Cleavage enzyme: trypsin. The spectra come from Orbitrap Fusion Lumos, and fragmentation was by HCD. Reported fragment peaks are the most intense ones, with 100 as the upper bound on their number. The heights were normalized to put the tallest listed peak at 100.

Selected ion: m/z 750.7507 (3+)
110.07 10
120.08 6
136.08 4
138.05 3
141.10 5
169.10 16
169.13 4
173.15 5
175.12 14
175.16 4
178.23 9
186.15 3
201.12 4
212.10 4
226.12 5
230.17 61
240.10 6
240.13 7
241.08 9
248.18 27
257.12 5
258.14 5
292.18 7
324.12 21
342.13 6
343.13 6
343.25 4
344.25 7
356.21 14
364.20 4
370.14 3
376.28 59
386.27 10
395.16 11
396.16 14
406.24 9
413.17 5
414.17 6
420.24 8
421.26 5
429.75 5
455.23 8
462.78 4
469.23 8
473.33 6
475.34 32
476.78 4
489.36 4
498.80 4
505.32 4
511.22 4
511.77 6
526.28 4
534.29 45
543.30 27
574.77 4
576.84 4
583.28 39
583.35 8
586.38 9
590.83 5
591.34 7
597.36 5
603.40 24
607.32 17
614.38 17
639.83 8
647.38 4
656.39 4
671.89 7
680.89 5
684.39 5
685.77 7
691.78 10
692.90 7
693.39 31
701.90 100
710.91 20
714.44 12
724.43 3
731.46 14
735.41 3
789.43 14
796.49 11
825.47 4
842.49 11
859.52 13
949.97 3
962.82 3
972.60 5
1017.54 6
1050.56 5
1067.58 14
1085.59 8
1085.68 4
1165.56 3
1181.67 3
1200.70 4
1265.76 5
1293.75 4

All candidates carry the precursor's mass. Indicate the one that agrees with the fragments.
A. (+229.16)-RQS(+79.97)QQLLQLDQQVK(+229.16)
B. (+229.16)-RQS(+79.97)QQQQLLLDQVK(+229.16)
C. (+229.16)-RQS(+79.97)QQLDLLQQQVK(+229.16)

Answer: C
Count of matched b and y ions: 7 for A, 5 for B and 12 for C.

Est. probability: 0.99
Fragment annotation: whole tag 230.17, b3-H3PO4^2 292.18, b4-H3PO4^2 356.21, y1 376.28, b1 386.27, b5-H3PO4^2 420.24, b5^2 469.23, y2 475.34, b6-H3PO4^2 476.78, b7-H3PO4^2 534.29, b7-NH3^2 574.77, b7^2 583.28, b3-H3PO4 583.35, y3-NH3 586.38, b8-H3PO4^2 590.83, b8-H3PO4^2 M+1 591.34, y3 603.40, b8^2 639.83, b9-H3PO4^2 647.38, y4-NH3 714.44, y4 731.46, y5-NH3 842.49, y5 859.52, y6 972.60, b7-H3PO4 1067.58, y7 1085.68, b7 1165.56, b9-H3PO4 1293.75